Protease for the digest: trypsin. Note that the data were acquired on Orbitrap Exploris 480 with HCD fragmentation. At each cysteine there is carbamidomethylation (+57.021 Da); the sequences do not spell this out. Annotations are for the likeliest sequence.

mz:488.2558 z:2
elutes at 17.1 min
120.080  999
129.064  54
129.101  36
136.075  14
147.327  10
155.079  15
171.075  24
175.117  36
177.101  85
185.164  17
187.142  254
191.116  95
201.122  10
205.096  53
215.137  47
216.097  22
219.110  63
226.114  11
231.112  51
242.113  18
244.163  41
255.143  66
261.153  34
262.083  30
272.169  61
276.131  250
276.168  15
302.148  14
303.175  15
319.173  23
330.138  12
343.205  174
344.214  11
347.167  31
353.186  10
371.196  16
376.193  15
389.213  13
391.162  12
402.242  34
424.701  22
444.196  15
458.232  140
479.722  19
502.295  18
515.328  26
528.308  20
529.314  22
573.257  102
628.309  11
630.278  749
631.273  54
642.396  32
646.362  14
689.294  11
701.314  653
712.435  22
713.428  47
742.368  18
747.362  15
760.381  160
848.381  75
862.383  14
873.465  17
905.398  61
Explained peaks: 175.117 is y1 +R | 303.175 is y2 +Q | 402.242 is y3 +V | 515.328 is y4 +I | 646.362 is y5 +M | 216.097 is b2 +TN | 330.138 is b3 +N
Peptide: TNNMIVQR (confidence 0.90)
PTMs: none
Calculated mass: 974.4967 Da
Mass error: +0.3 ppm
Matched intensity: 3%
Bond coverage: 6 of 7
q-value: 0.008
Neutral mass: 974.497 Da
Residues the ladder does not order: T1-N2